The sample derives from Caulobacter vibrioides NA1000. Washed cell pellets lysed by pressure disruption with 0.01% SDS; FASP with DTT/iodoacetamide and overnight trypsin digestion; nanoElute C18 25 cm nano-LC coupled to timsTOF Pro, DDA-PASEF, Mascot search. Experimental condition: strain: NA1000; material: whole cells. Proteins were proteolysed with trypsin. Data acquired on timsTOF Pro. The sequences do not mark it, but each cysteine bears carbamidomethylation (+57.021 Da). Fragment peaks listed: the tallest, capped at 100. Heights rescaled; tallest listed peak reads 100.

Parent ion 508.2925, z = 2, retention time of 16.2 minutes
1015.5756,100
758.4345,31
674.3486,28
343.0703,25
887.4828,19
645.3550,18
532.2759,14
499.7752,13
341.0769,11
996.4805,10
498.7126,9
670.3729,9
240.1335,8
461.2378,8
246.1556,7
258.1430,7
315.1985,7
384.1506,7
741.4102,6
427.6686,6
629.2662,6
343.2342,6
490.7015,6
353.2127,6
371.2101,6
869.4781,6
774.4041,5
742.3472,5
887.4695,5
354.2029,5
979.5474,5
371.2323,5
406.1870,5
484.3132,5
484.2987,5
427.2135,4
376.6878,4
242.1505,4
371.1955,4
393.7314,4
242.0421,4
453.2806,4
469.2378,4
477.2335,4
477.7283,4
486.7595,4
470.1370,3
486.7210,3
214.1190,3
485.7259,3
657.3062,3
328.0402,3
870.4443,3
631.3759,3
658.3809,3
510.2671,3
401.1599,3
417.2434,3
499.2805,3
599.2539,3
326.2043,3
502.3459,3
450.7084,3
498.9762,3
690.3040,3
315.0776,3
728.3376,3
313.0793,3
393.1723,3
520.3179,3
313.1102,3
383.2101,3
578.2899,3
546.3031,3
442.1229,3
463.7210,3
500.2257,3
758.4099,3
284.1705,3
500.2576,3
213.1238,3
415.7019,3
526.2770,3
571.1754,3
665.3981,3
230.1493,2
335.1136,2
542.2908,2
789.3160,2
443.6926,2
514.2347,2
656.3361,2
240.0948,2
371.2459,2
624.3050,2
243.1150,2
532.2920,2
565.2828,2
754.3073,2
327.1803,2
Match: KEILADAQK (99%)
PTMs: none | Formula: C44H78N12O15 | Calculated monoisotopic mass: 1014.5710 Da | Cleavages seen: 8 of 8 | Protein match: ABC membrane transporter, periplasmic component (CCNA_02405, A0A0H3C9P7) | Organism: Caulobacter vibrioides | Observed mass: 1014.570 Da
Labelled peaks: 230.15 = a2, 240.13 = b2-H2O, 258.14 = b2, 327.18 = b6-NH3++, 343.23 = a3, 353.21 = b3-H2O, 354.20 = b3-NH3, 371.21 = b7++, 371.23 = b3, 461.24 = y4, 484.31 = b4, 499.28 = parent-H2O++, 499.78 = parent-NH3++, 532.28 = y5, 645.36 = y6, 670.37 = b6, 741.41 = b7, 758.43 = y7, 869.48 = b8, 870.44 = y8-NH3, 887.48 = y8, 1015.58 = parent